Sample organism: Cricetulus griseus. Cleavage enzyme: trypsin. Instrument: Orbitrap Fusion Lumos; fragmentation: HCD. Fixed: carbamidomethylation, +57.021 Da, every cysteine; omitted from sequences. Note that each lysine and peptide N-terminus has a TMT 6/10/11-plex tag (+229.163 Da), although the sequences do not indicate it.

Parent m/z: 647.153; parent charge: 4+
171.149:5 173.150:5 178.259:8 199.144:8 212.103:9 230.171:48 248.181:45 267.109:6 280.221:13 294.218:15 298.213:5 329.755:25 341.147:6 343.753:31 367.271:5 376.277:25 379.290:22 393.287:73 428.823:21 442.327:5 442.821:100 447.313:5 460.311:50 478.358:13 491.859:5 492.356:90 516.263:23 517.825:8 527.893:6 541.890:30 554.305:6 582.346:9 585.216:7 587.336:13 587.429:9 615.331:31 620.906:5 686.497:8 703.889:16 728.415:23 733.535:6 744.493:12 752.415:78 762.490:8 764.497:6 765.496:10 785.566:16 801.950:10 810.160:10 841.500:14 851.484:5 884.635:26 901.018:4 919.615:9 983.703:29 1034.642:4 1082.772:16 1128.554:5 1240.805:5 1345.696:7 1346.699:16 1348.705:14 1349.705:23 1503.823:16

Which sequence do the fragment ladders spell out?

The precursor appears at m/z 647.153 with charge 4+; its neutral mass is 2584.583 Da.

y ions in order from the C-terminus, measured from water plus a proton (19.018):
y1 376.277: +357.259 = K(+229.16)
y2 733.535: +357.258 = K(+229.16)
y3 919.615: +186.080 = W
y4 1034.642: +115.027 = D
y 1503.823: +469.181 = a stretch that the mass alone does not identify
Interval from the last y ion to the full peptide (MH+): 1081.77 = a stretch that the mass alone does not identify

Starting from a proton (1.007), the b series reads from the N-terminus:
b1 587.429: +586.422 = K(+229.16) with the terminal +229.16
b2 686.497: +99.068 = V
b3 785.566: +99.069 = V
b4 884.635: +99.069 = V
b5 983.703: +99.068 = V
b6 1082.772: +99.069 = V

What the steps support is KVVVVV<469.181>DWKK; they leave the rest open.

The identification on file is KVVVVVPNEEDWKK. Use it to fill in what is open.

469.181 = PNEE (calculated 469.181)
The whole peptide comes to 2584.576 Da, against 2584.583 measured.

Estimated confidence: 99%
Labelled peaks: b(4)^2 442.821, b(5)^2 492.356, y(8)^2 752.415, b(3)^2 393.287, y(3)^2 460.311, tag ion 230.171, b(2)^2 343.753, b(6)^2 541.890, b(5) 983.703, b(4) 884.635, y(1) 376.277, y(7)^2 703.889, b(3) 785.566, b(6) 1082.772, y(8) 1503.823, b(1)^2 294.218, y(9)^2 801.950, b(1) 587.429, int. PN 212.103, y(3) 919.615, y(5)^2 582.346, b(2) 686.497, y(4)^2 517.825, int. VV 199.144, int. PNEED 585.216, int. PNE 341.147, y(2) 733.535, y(2)^2 367.271, int. VVV 298.213, int. VV-CO 171.149, y(10)^2 851.484, y(11)^2 901.018, y(4) 1034.642